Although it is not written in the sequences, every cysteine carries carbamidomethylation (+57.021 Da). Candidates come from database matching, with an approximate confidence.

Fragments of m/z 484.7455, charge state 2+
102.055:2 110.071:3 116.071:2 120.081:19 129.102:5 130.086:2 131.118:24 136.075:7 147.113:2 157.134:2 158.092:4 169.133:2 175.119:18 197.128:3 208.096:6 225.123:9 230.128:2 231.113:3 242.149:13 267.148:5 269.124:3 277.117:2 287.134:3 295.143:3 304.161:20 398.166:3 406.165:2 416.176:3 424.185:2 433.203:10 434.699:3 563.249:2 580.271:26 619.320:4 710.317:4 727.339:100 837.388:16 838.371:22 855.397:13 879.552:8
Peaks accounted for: 727.34 y5, 580.27 y4, 838.37 y6-17, 304.16 y2, 120.08 immonium F, 175.12 y1, 837.39 y6-18, 242.15 b2, 855.40 y6, 433.20 y3, 225.12 b2-17, 267.15 int FF-28, 710.32 y5-17, 158.09 y1-17, 295.14 int FF, 287.13 y2-17, 416.18 y3-17, 277.12 int FE, 563.25 y4-17, 102.06 immonium E, 424.19 int FFE
Likeliest peptide: LQFFEER
Match probability: 0.99
Elemental formula: C45H65N11O13 | Calculated monoisotopic mass: 967.4763 Da | Precursor error: +0.1 ppm | Intensity explained: 78% | Bond coverage: 6 of 6 | Source protein: Striated muscle-specific serine/threonine-protein kinase (Speg, Q62407) | Measured neutral mass: 967.476 Da | Stretches of unproven order: none

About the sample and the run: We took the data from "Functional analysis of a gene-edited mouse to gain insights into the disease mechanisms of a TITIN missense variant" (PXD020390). Biological source: Mus musculus. Experimental condition: material: heart. Peptides were produced with trypsin as the protease. Analysis was carried out on Q Exactive.